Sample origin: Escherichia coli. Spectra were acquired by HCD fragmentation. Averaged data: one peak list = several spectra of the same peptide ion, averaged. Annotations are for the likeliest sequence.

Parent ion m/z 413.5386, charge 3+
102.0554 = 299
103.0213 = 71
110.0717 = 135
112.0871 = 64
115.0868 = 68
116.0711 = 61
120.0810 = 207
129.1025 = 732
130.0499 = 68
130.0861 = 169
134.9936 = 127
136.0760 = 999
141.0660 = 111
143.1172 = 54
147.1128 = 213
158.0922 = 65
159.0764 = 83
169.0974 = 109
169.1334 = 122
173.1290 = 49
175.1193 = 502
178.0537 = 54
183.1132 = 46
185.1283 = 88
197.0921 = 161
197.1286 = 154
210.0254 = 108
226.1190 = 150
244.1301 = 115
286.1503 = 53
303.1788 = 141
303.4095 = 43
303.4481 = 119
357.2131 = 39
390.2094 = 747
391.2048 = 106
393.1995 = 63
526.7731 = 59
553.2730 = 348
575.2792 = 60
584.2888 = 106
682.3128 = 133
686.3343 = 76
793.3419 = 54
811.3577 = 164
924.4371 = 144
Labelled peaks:
E immonium: 102.0554
R-NH3 immonium: 112.0871
Y immonium: 136.0760
a2: 159.0764
y1: 175.1193
int(N[Deamidated]K): 244.1301
y2-NH3: 286.1503
y2: 303.1788
int(N[Deamidated]KI): 357.2131
y3: 390.2094
y8²⁺: 526.7731
y4: 553.2730
y9-H2O²⁺: 575.2792
y9²⁺: 584.2888
y5: 682.3128
b6: 686.3343
y6-H2O: 793.3419
y6: 811.3577
y7: 924.4371
Best candidate: AN[Deamidated]KIEEYSQR [99%]
Modified residues: deamidation on N2 | Formula: C52H83N15O20 | Calculated mass: 1237.5939 Da | Share of listed intensity explained: 55% | Order taken from the database: none